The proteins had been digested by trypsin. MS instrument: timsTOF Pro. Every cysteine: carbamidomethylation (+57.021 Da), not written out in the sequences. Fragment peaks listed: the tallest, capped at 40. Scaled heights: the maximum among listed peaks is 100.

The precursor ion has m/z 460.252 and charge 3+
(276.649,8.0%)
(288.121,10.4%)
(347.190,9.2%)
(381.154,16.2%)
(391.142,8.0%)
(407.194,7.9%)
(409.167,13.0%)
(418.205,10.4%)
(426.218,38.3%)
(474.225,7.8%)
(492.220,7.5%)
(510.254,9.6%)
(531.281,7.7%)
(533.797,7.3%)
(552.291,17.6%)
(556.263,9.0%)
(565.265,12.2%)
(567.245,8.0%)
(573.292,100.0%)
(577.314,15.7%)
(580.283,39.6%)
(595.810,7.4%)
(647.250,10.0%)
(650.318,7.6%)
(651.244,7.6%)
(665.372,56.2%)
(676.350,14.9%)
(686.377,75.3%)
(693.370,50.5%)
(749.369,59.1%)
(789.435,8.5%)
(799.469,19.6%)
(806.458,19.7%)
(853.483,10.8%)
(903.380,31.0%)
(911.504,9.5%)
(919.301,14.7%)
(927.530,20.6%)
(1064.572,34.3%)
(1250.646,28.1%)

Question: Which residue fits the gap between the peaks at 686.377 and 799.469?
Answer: With a residue mass of 113.084, leucine or isoleucine (L/I) matches the gap of 113.092.

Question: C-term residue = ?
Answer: That is arginine (R).

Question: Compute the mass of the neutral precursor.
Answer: 1377.734 Da, where the mass equals 3 times (m/z − 1.00728).

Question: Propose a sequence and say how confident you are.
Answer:
1. KGEHGALLFHNR | 99%

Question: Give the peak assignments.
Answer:
m/z 347.190: b7^2
m/z 381.154: int. GEHG
m/z 426.218: y3
m/z 492.220: b5-NH3
m/z 552.291: a6
m/z 556.263: y4-NH3
m/z 573.292: y4
m/z 580.283: b6
m/z 665.372: a7
m/z 676.350: b7-NH3
m/z 686.377: y5
m/z 693.370: b7
m/z 789.435: b8-NH3
m/z 799.469: y6
m/z 806.458: b8
m/z 853.483: y7-NH3
m/z 927.530: y8
m/z 1064.572: y9
m/z 1250.646: y11